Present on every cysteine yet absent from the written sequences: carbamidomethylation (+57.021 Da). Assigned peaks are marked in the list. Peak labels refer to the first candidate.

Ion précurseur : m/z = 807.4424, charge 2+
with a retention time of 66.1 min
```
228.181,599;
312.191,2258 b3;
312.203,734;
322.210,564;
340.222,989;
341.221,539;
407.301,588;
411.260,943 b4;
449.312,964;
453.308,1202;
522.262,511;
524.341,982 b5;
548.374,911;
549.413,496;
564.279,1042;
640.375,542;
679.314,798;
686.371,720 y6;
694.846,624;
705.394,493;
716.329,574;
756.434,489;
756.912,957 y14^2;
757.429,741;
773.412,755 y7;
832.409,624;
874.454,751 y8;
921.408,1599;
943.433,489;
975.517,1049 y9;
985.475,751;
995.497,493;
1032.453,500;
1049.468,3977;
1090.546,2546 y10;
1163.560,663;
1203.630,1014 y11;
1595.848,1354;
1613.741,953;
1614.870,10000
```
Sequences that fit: {"TPLVLDTTSNTLNPK": "very strong"}
PTMs: none
Molecular formula: C70H120N18O25
Theoretical neutral mass: 1612.8672 Da
Precursor error: +1.9 ppm
Species: Schizosaccharomyces pombe
Precursor neutral mass: 1612.870 Da
Order not fixed by the main ion series: P2-L3, N10-K15

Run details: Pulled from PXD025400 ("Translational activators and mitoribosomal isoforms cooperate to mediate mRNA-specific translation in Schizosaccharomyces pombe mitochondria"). Species of origin: Schizosaccharomyces pombe 927. Sample details: material: mitochondria; extract: anti-cMyc immunoprecipitate. Digestion enzyme: trypsin. Analysis was carried out on timsTOF Pro.